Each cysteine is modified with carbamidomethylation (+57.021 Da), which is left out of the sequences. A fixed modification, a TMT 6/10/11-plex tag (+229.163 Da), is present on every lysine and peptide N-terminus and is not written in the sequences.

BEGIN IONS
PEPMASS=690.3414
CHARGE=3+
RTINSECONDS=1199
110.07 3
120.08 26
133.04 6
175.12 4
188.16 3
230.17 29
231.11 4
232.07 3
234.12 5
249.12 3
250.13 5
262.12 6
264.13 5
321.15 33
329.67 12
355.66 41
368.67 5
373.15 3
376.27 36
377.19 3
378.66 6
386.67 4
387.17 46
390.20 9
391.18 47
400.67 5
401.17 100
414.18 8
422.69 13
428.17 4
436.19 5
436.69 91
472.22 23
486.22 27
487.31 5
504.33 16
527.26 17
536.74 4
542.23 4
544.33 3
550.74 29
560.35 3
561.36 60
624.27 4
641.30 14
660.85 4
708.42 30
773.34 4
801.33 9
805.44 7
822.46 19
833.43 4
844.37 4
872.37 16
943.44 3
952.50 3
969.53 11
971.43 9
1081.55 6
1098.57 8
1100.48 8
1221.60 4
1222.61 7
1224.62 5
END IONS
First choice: CHNCAVEFNFGQK
Reliability: 0.99
Formula: C84[13C]8H139N23[15N]2O25S2
Backbone bonds with an ion: 12 of 12
From protein: Heterogeneous nuclear ribonucleoprotein U (HNRNPU, A0A8V0XYP5)
Residues: 466-478
Species: Gallus gallus
Measured neutral mass: 2068.002 Da
Order not fixed by the main ion series: none
Marked peaks: 401.17 (b4++) | 436.69 (b5++) | 561.36 (y3+) | 376.27 (y1+) | 321.15 (b3++) | 708.42 (y4+) | 230.17 (whole tag) | 550.74 (b7++) | 486.22 (b6++) | 120.08 (imm. F) | 822.46 (y5+) | 527.26 (b2+) | 872.37 (b5+) | 504.33 (y2+) | 641.30 (b3+) | 969.53 (y6+) | 971.43 (b6+) | 801.33 (b4+) | 390.20 (b1+) | 1100.48 (b7+) | 1098.57 (y7+) | 805.44 (y5-NH3+) | 262.12 (int FN) | 133.04 (imm. C(cam)) | 1081.55 (y7-NH3+) | 264.13 (b2++) | 234.12 (int FN-CO) | 487.31 (y2-NH3+) | 844.37 (a5+) | 428.17 (b5-NH3++) | 773.34 (a4+) | 542.23 (b7-NH3++) | 624.27 (b8++) | 943.44 (a6+) | 544.33 (y3-NH3+) | 110.07 (imm. H) | 232.07 (int CA) | 952.50 (y6-NH3+)

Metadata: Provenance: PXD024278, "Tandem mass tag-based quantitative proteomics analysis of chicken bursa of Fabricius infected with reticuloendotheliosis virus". Taxon: Gallus gallus. The study examines how reticuloendotheliosis virus infection changes the proteome of the chicken bursa of Fabricius over time. Uninfected control chickens were compared with chickens 7, 14, 21 and 28 days after intraperitoneal infection, three chickens per group, using TMT labelling with all groups pooled in each multiplexed set. Conditions of this sample: strain: specific-pathogen-free chicken; material: bursa of Fabricius; fraction: 5. Protein digestion was performed with trypsin. The measurements used Q Exactive Plus as the mass spectrometer and HCD for fragmentation.